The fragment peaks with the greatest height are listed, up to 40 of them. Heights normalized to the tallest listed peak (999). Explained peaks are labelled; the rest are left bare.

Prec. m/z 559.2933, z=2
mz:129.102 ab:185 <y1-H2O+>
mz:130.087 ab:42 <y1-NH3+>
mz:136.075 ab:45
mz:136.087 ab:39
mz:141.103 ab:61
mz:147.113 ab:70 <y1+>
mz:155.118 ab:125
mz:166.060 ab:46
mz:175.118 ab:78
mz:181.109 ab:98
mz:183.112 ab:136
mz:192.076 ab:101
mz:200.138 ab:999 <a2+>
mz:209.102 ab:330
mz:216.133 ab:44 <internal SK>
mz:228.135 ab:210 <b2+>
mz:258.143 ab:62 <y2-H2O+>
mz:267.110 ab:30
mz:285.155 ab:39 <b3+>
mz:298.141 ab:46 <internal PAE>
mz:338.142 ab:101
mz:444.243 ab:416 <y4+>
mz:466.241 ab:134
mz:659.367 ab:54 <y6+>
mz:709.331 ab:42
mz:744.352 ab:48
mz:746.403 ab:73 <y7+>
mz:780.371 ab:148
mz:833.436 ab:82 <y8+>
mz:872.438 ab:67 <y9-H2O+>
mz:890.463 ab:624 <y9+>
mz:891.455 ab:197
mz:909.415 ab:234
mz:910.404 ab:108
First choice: NIGSSSKPAEK, 99%
Formula: C46H80N14O18
Calculated monoisotopic mass: 1116.5775 Da
Mass error: -4.9 ppm
Matched intensity: 59%
Protein: Calpastatin (Cast, P27321)
Protein positions: 31-41
Species: Rattus norvegicus
Precursor neutral mass: 1116.572 Da

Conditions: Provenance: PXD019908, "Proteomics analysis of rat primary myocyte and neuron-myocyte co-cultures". Source species: Rattus norvegicus. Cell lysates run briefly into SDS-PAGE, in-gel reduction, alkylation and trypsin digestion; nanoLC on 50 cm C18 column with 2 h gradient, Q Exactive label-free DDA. The digesting enzyme was trypsin. For these measurements the instrument was Q Exactive.